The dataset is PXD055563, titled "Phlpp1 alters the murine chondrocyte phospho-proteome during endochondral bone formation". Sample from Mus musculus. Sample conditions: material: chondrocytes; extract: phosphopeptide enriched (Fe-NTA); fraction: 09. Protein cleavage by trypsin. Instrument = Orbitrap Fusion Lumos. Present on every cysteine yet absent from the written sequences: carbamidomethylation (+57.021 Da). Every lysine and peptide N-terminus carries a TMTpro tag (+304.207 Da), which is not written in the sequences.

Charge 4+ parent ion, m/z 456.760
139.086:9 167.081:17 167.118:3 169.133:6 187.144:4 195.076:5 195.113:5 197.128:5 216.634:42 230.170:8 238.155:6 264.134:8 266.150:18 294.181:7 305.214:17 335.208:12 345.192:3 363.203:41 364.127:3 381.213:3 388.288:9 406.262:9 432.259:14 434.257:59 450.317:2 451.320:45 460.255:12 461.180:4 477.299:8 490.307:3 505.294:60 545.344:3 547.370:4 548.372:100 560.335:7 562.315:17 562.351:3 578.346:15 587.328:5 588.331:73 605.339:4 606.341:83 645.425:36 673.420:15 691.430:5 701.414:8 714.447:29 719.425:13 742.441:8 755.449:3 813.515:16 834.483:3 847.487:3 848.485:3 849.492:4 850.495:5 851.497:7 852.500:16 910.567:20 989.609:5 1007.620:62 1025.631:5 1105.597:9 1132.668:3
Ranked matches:
1. EATLPPVS[Phospho]PPK (99%)
Chemical formula: C68[13C]14H137N14[15N]4O25P
Calculated monoisotopic mass: 1823.0091 Da
Intensity explained: 67%
Bond coverage: 7 of 10
Residues whose order the peaks leave open: P5-S8
Interpreted peaks: y1 at 451.320, y2 at 548.372, y3 at 645.425, y7 at 1105.597, b1 at 434.257, b2 at 505.294, b3 at 606.341, b4 at 719.425, y4-H3PO4 at 714.447, y5-H3PO4 at 813.515, y6-H3PO4 at 910.567, y7-H3PO4 at 1007.620, b3-H2O at 588.331, b4-H2O at 701.414, a1 at 406.262, a2 at 477.299, a3 at 578.346, a4 at 691.430, internal-PP-CO at 167.118, internal-PV-CO at 169.133, internal-PP at 195.113, internal-PV at 197.128, internal-PPV at 294.181, internal-PVS[Phospho] at 364.127, internal-PPVS[Phospho] at 461.180, cleaved tag at 305.214